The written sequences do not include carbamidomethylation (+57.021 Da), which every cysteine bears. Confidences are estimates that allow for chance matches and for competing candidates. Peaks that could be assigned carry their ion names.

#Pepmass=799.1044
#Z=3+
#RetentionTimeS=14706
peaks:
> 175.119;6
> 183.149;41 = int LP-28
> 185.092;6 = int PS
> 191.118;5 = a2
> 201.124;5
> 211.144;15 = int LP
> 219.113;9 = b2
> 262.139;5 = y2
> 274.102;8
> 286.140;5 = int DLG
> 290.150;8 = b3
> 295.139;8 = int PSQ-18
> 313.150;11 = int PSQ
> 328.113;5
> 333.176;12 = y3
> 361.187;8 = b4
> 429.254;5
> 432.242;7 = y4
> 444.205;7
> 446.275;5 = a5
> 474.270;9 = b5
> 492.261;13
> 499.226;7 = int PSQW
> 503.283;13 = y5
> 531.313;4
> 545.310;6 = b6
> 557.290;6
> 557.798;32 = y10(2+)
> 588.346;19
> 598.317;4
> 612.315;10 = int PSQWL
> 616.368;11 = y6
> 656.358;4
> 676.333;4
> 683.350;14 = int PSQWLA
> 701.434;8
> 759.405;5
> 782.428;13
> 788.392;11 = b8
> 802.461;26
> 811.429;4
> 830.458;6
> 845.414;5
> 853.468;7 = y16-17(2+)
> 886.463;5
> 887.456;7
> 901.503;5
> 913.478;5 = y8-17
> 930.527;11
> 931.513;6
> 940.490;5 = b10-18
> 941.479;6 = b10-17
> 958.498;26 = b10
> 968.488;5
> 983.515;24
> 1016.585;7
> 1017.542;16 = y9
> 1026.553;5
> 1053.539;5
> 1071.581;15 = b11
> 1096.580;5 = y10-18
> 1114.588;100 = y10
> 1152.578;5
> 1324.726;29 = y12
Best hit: FAAALAQDLGLPIPSQWLAVADK (confidence 98%)
Mods: none
Chemical formula: C112H175N27O31
Calculated mass: 2394.2947 Da
Mass error: -1.4 ppm
Cleavages seen: 15 of 22
From protein: Protein-glucosylgalactosylhydroxylysine glucosidase (PGGHG, Q32M88)
Position in protein: 451-473
Stretches of unproven order: F1-A2, Q7-D8, L9-G10, P12-I13, S15-W17, D22-K23

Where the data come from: The material is from Homo sapiens. Conditions of this sample: material: high-grade serous ovarian tumour tissue; clinical group: high-grade serous ovarian cancer. Digestion: trypsin. Fragmentation by HCD.